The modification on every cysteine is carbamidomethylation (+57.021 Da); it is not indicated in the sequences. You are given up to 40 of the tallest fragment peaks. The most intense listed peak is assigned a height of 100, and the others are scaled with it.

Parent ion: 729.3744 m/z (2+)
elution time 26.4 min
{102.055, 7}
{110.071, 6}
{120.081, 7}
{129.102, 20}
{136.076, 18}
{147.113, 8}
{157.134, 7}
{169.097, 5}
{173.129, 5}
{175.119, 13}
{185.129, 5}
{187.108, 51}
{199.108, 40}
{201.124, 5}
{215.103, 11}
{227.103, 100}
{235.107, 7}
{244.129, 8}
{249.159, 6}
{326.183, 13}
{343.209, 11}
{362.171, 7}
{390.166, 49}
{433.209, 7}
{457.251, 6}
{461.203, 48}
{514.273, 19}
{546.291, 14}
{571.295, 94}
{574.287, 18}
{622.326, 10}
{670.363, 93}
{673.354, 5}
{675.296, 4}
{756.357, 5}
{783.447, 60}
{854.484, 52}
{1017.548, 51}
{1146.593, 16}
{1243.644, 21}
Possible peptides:
* DVPEYAIVGGNPAR, 99%
Modifications: none; Intensity explained: 90%; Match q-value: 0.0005; Source protein: Galactoside O-acetyltransferase (Cthe_2691, A3DIW1); Taxon: Acetivibrio thermocellus; Measured neutral mass: 1456.734 Da
Identified fragments:
227.10 → PE internal
571.30 → y6
670.36 → y7
783.45 → y8
854.48 → y9
187.11 → a2
1017.55 → y10
390.17 → PEY internal
461.20 → PEYA internal
199.11 → PE-CO internal
1243.64 → y12
514.27 → y5
574.29 → PEYAI internal
136.08 → immonium Y
1146.59 → y11
175.12 → y1
326.18 → y3-NH3
343.21 → y3
215.10 → b2
622.33 → y12^2
102.06 → immonium E
157.13 → AI-CO internal
235.11 → YA internal
457.25 → y4
169.10 → PA internal
185.13 → AI internal
673.35 → PEYAIV internal
675.30 → b6

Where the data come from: Sample details: organism: SEM1b microbial consortium (Ruminiclostridium thermocellum, Coprothermobacter proteolyticus, Methanothermobacter thermautotrophicus and others); material: cells from culture; medium: spruce cellulose medium; time: 13 h. The protease here was trypsin. These are HCD spectra acquired on Q Exactive.